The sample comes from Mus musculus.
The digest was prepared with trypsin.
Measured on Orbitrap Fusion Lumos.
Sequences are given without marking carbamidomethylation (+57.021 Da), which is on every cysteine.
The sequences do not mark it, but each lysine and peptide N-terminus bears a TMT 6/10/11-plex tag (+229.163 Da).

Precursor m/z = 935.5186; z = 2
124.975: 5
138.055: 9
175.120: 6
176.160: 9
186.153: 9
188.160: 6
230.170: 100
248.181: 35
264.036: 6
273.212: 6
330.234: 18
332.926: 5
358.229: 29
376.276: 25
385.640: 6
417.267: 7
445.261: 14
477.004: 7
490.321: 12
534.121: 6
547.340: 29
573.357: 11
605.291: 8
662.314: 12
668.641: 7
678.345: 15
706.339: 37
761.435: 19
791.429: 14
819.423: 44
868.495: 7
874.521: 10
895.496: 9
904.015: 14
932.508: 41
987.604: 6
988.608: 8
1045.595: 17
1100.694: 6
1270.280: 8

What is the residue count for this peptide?
12 residues long.

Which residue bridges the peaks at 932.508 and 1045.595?
A difference of 113.087 is observed; it matches leucine or isoleucine (L/I), residue mass 113.084.

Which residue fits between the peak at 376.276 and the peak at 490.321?
Here the gap is 114.045, a match for asparagine (N) with its residue mass of 114.043.

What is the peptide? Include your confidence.
#1 QSCTILISTM(ox)NK (confidence 0.99)

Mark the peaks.
376.276 → y1
490.321 → y2
358.229 → b1
445.261 → b2
605.291 → b3
706.339 → b4
819.423 → b5
932.508 → b6
1045.595 → b7
573.357 → y3-64
761.435 → y5-64
874.521 → y6-64
987.604 → y7-64
1100.694 → y8-64
330.234 → a1
417.267 → a2
678.345 → a4
791.429 → a5
230.170 → tag ion
988.608 → y7-64 iso1

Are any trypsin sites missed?
None were missed.

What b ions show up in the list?
b1, b2, b3, b4, b5, b6 and b7.

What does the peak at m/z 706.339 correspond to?
What appears at m/z 706.339 is b4, namely the first 4 residues (QSCT), charge 1+.